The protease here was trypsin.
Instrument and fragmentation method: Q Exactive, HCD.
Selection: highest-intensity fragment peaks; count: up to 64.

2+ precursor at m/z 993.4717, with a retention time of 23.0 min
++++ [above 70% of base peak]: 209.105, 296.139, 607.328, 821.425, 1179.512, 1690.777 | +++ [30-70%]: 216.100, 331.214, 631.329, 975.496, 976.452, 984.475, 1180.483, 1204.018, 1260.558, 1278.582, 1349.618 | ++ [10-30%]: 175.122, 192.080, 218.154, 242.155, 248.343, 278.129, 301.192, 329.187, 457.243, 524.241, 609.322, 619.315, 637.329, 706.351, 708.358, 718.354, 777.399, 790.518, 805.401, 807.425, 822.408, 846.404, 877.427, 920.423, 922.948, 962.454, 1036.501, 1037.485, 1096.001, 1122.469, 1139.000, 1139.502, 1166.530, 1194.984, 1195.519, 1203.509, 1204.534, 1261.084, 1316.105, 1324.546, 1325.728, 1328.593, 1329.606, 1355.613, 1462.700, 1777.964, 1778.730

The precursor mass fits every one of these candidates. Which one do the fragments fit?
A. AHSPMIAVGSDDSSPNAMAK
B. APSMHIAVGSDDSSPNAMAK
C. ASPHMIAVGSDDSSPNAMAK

Which one? A, AHSPMIAVGSDDSSPNAMAK.

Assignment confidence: 99%
Matched peaks:
- b2, 209.105
- y2, 218.154
- b3-H2O, 278.129
- b3, 296.139
- b5, 524.241
- a6, 609.322
- b6-H2O, 619.315
- y6, 631.329
- b6, 637.329
- b7, 708.358
- y7, 718.354
- y8, 805.401
- b8, 807.425
- y9, 920.423
- precursor-H2O²⁺, 984.475
- y11, 1122.469
- y12, 1179.512
- y13-H2O, 1260.558
- y13, 1278.582
- y14, 1349.618
- b14, 1355.613
- y15, 1462.700
- y17, 1690.777